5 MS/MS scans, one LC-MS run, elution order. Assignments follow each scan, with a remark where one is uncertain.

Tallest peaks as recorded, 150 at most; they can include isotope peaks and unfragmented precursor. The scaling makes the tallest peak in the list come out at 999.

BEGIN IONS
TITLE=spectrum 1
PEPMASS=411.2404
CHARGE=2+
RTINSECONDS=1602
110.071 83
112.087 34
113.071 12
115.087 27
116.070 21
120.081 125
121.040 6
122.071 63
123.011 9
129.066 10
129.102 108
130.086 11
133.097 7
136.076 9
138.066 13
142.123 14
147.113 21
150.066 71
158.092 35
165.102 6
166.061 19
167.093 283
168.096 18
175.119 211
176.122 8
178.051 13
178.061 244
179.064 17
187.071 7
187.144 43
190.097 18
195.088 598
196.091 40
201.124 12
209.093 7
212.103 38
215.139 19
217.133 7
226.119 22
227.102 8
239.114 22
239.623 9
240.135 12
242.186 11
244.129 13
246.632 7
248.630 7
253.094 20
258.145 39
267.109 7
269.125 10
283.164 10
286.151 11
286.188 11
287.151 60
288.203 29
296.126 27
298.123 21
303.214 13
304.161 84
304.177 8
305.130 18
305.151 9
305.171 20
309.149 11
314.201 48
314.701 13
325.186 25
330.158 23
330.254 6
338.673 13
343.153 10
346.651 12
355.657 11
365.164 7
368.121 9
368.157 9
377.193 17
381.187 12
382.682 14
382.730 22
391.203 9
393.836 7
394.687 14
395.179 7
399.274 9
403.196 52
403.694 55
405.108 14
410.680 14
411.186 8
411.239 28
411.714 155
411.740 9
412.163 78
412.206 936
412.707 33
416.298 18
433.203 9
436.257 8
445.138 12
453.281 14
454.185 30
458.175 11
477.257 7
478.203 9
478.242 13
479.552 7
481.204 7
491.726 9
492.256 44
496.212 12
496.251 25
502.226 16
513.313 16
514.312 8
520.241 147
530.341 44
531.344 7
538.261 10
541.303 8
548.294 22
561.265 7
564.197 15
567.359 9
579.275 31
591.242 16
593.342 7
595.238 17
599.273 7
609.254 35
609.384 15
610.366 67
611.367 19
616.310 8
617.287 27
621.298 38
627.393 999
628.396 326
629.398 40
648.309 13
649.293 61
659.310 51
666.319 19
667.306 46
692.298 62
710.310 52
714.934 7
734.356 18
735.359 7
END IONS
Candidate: GHPNLKR [98%]
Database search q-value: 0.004
What each peak is: 110.071 [immonium H] | 112.087 [immonium R-NH3] | 158.092 [y1-NH3] | 167.093 [a2] | 168.096 [a2 iso1] | 175.119 [y1] | 176.122 [y1 iso1] | 195.088 [b2] | 196.091 [b2 iso1] | 212.103 [internal-PN] | 242.186 [internal-LK] | 286.188 [y2-NH3] | 303.214 [y2] | 314.201 [y5++] | 314.701 [y5++ iso1] | 325.186 [internal-PNL] | 382.730 [y6++] | 399.274 [y3-NH3] | 411.239 [parent++] | 411.740 [parent++ iso1] | 416.298 [y3] | 453.281 [internal-PNLK] | 513.313 [y4-NH3] | 514.312 [y4-NH3 iso1] | 530.341 [y4] | 531.344 [y4 iso1] | 610.366 [y5-NH3] | 611.367 [y5-NH3 iso1] | 627.393 [y5] | 628.396 [y5 iso1] | 629.398 [y5 iso2]

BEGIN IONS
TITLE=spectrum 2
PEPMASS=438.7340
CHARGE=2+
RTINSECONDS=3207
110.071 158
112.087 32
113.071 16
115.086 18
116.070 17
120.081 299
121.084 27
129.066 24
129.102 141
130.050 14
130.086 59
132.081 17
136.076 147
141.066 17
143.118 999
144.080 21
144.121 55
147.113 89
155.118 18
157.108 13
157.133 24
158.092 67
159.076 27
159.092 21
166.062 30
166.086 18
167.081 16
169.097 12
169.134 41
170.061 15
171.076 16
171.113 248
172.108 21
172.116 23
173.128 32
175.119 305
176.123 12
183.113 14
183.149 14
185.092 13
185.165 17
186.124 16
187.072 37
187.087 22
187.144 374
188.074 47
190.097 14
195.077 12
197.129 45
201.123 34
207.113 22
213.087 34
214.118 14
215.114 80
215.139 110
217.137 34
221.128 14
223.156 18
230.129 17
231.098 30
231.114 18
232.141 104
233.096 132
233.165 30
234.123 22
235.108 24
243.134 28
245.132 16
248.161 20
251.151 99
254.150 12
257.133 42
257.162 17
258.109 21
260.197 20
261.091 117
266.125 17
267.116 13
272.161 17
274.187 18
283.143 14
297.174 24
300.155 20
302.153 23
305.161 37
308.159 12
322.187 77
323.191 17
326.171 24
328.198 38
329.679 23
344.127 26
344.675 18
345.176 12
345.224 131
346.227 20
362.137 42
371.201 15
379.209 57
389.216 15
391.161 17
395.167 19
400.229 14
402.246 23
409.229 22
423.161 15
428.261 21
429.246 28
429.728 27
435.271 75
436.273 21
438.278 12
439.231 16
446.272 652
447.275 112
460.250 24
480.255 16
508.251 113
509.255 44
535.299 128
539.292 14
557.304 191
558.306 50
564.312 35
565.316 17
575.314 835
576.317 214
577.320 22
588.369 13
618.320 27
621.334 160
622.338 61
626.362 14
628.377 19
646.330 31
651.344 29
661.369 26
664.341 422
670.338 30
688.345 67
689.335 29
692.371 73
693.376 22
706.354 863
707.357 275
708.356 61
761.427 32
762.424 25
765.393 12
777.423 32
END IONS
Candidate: GLMETLGR [95%]
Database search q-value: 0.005
What each peak is: 112.087 [immonium R-NH3] | 143.118 [a2] | 144.121 [a2 iso1] | 157.108 [y1-H2O] | 158.092 [y1-NH3] | 171.113 [b2] | 172.116 [b2 iso1] | 175.119 [y1] | 176.123 [y1 iso1] | 187.144 [internal-TL-CO] | 197.129 [internal-TL-H2O] | 213.087 [internal-ET-H2O] | 215.114 [y2-NH3] | 215.139 [internal-TL] | 217.137 [internal-LM-CO] | 231.098 [internal-ET] | 232.141 [y2] | 233.096 [internal-ME-CO] | 245.132 [internal-LM] | 254.150 [internal-TLG-H2O] | 261.091 [internal-ME] | 272.161 [internal-TLG] | 302.153 [b3] | 328.198 [y3-NH3] | 344.127 [internal-MET-H2O] | 344.675 [y6-H2O++] | 345.176 [y6-H2O++ iso1] | 345.224 [y3] | 346.227 [y3 iso1] | 362.137 [internal-MET] | 428.261 [y4-H2O] | 429.246 [y4-NH3] | 429.728 [parent-H2O++] | 446.272 [y4] | 447.275 [y4 iso1] | 557.304 [y5-H2O] | 558.306 [y5-H2O iso1] | 575.314 [y5] | 576.317 [y5 iso1] | 577.320 [y5 iso2] | 688.345 [y6-H2O] | 706.354 [y6] | 707.357 [y6 iso1] | 708.356 [y6 iso2]
Further peaks fit a co-eluting peptide: IHQEIAGEIFR [z=3] - 251.151 [b2] | 322.187 [y2] | 379.209 [b3] | 435.271 [y3] | 508.251 [b4] | 564.312 [y4] | 621.334 [b5] | 692.371 [b6]

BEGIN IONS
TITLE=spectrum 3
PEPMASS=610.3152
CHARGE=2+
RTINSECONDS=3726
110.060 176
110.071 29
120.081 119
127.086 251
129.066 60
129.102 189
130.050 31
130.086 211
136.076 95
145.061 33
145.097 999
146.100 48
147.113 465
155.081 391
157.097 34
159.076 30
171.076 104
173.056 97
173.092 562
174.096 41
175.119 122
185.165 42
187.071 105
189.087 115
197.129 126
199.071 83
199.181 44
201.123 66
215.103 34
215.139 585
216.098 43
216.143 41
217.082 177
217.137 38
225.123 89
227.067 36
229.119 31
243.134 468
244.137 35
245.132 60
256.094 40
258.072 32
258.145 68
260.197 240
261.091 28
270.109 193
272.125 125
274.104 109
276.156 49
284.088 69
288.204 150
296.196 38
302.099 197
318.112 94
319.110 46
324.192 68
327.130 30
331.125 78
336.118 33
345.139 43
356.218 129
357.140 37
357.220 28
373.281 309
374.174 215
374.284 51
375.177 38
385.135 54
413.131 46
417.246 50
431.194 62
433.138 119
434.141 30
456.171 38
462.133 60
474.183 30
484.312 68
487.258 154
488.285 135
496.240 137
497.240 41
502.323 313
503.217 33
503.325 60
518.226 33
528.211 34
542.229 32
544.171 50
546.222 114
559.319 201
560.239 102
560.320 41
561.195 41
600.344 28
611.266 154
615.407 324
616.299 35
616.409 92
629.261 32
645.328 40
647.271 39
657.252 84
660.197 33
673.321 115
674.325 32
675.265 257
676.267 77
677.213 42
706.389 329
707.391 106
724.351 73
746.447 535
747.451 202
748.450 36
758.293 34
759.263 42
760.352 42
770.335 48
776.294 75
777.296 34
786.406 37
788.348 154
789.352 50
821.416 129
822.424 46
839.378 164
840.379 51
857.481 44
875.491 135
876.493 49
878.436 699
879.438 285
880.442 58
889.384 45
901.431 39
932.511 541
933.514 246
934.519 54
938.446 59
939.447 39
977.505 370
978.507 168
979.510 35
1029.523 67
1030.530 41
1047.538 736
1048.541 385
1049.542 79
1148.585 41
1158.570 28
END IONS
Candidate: ATDGEMLELIK [99%]
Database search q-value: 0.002
What each peak is: 129.102 [y1-H2O] | 130.086 [y1-NH3] | 145.061 [internal-DG-CO] | 145.097 [a2] | 146.100 [a2 iso1] | 147.113 [y1] | 155.081 [b2-H2O] | 159.076 [internal-GE-CO] | 173.056 [internal-DG] | 173.092 [b2] | 174.096 [b2 iso1] | 187.071 [internal-GE] | 189.087 [internal-TD-CO] | 199.071 [internal-TD-H2O] | 215.139 [internal-LE-CO] | 216.143 [internal-LE-CO iso1] | 217.082 [internal-TD] | 217.137 [internal-ML-CO] | 225.123 [internal-LE-H2O] | 243.134 [internal-LE] | 244.137 [internal-LE iso1] | 245.132 [internal-ML] | 256.094 [internal-TDG-H2O] | 260.197 [y2] | 261.091 [internal-EM] | 270.109 [b3-H2O] | 274.104 [internal-TDG] | 284.088 [internal-DGE-H2O] | 302.099 [internal-DGE] | 318.112 [internal-GEM] | 327.130 [b4-H2O] | 345.139 [b4] | 356.218 [internal-LEL] | 357.220 [internal-LEL iso1] | 373.281 [y3] | 374.174 [internal-EML] | 374.284 [y3 iso1] | 375.177 [internal-EML iso1] | 431.194 [internal-GEML] | 433.138 [internal-DGEM] | 434.141 [internal-DGEM iso1] | 456.171 [b5-H2O] | 474.183 [b5] | 484.312 [y4-H2O] | 487.258 [internal-MLEL] | 502.323 [y4] | 503.217 [internal-EMLE] | 503.325 [y4 iso1] | 615.407 [y5] | 616.409 [y5 iso1] | 746.447 [y6] | 747.451 [y6 iso1] | 748.450 [y6 iso2] | 857.481 [y7-H2O] | 875.491 [y7] | 876.493 [y7 iso1] | 932.511 [y8] | 933.514 [y8 iso1] | 934.519 [y8 iso2] | 1029.523 [y9-H2O] | 1030.530 [y9-H2O iso1] | 1047.538 [y9] | 1048.541 [y9 iso1] | 1049.542 [y9 iso2] | 1148.585 [y10]

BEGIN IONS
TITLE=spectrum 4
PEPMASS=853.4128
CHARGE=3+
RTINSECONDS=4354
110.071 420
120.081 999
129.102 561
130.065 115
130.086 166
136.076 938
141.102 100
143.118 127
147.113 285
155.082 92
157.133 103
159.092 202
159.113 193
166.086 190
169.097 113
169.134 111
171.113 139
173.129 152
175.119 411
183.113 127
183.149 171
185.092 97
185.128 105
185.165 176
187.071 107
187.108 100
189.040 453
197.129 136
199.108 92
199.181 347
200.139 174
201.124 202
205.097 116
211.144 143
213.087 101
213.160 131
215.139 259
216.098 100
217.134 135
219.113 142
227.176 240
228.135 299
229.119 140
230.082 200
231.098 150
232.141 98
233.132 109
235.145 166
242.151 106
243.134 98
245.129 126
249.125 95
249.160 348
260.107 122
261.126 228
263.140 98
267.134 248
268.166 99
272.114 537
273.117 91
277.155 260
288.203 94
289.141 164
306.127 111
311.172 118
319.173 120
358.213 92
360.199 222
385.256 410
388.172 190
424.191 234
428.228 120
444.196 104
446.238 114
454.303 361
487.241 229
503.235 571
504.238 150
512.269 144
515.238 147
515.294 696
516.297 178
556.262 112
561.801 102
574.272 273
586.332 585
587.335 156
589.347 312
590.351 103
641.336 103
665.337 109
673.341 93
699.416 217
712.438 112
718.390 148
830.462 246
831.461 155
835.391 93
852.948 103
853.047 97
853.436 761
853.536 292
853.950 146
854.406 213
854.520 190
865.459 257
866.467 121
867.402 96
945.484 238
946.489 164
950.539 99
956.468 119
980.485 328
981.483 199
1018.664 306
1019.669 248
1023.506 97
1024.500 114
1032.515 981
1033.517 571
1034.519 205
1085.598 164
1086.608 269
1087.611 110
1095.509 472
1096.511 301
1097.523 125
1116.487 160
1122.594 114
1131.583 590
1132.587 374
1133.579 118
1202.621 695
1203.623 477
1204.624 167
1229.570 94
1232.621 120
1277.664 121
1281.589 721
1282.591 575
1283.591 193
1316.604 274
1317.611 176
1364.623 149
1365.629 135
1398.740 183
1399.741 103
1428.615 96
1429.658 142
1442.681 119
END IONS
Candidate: LNTENDTLDLISLC[Carbamidomethyl]WEHELSR [70%]
What each peak is: 110.071 [immonium H] | 159.092 [immonium W] | 175.119 [y1] | 200.139 [a2] | 228.135 [b2] | 311.172 [b3-H2O] | 641.336 [y5] | 1116.487 [y8] | 1229.570 [y9] | 1316.604 [y10] | 1317.611 [y10 iso1]

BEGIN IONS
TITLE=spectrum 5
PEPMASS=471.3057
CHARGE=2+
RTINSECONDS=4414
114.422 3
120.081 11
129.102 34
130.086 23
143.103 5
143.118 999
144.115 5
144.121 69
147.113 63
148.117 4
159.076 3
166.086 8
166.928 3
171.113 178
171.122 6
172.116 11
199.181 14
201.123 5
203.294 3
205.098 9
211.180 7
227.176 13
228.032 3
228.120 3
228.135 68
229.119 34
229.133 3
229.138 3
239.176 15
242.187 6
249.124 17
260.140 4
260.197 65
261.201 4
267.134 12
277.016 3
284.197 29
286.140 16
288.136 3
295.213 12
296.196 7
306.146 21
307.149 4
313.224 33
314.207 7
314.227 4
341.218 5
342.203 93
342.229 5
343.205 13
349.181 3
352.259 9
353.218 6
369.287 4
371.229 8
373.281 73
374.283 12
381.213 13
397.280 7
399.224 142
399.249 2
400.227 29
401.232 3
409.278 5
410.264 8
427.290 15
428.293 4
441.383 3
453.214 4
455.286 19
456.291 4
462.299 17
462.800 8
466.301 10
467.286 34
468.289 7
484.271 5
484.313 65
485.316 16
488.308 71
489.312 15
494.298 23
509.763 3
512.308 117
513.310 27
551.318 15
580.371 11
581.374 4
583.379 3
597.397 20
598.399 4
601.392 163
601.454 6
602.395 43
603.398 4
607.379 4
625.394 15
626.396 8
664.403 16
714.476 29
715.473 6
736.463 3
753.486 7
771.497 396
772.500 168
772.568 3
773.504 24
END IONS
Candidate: GIGILDLLK [99%]
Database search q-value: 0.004
What each peak is: 129.102 [y1-H2O] | 130.086 [y1-NH3] | 143.118 [a2] | 144.121 [a2 iso1] | 147.113 [y1] | 148.117 [y1 iso1] | 171.113 [b2] | 172.116 [b2 iso1] | 199.181 [internal-IL-CO] | 201.123 [internal-LD-CO] | 227.176 [internal-IL] | 228.135 [b3] | 229.119 [internal-LD] | 229.138 [b3 iso1] | 242.187 [y2-H2O] | 260.197 [y2] | 261.201 [y2 iso1] | 284.197 [internal-IGI] | 313.224 [a4] | 314.227 [a4 iso1] | 341.218 [b4] | 342.203 [internal-ILD] | 343.205 [internal-ILD iso1] | 373.281 [y3] | 374.283 [y3 iso1] | 397.280 [internal-IGIL] | 399.224 [internal-GILD] | 400.227 [internal-GILD iso1] | 401.232 [internal-GILD iso2] | 455.286 [internal-ILDL] | 456.291 [internal-ILDL iso1] | 462.299 [parent-H2O++] | 462.800 [parent-H2O++ iso1] | 488.308 [y4] | 489.312 [y4 iso1] | 551.318 [b6-H2O] | 583.379 [y5-H2O] | 601.392 [y5] | 602.395 [y5 iso1] | 603.398 [y5 iso2] | 664.403 [b7-H2O] | 714.476 [y6] | 715.473 [y6 iso1] | 753.486 [y7-H2O] | 771.497 [y7] | 772.500 [y7 iso1] | 773.504 [y7 iso2]

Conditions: Digest: trypsin. Note that the data were acquired on Orbitrap Exploris 480 with HCD fragmentation.